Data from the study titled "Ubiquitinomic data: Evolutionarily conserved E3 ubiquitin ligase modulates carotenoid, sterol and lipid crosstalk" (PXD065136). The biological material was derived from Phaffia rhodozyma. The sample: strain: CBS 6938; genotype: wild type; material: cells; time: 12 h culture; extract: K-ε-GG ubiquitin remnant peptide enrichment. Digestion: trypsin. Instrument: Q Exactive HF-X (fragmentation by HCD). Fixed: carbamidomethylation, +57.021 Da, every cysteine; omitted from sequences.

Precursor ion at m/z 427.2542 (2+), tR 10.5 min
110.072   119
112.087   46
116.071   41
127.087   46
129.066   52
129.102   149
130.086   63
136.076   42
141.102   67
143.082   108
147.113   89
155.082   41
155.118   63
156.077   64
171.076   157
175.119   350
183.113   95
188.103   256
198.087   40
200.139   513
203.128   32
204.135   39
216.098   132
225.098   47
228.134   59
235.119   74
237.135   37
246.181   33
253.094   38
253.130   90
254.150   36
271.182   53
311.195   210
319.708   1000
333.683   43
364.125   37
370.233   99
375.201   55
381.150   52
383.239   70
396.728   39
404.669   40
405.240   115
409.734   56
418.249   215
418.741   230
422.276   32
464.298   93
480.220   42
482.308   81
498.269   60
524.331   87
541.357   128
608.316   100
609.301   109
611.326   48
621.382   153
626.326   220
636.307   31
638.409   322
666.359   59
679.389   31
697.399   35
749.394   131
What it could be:
  NTPPLRR 85%
  none of these 15%
Error: +1.0 ppm
Share of listed intensity explained: 49%
Cleavages seen: 4 of 6
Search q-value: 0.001
Source protein: 60s ribosomal protein l30 (A0A0F7SJ26)
Organism: Phaffia rhodozyma
Order not fixed by the main ion series: P4-R6
Explained peaks: Imm-R-NH3 at 112.087, y1+ at 175.119, a2+ at 188.103, b2-H2O+ at 198.087, b2+ at 216.098, y4++ at 271.182, y5-NH3++ at 311.195, y5++ at 319.708, y6++ at 370.233, prec-H2O++ at 418.249, prec-NH3++ at 418.741, PPLR internal at 464.298, y4-NH3+ at 524.331, y4+ at 541.357, y5-NH3+ at 621.382, y5+ at 638.409, b6+ at 679.389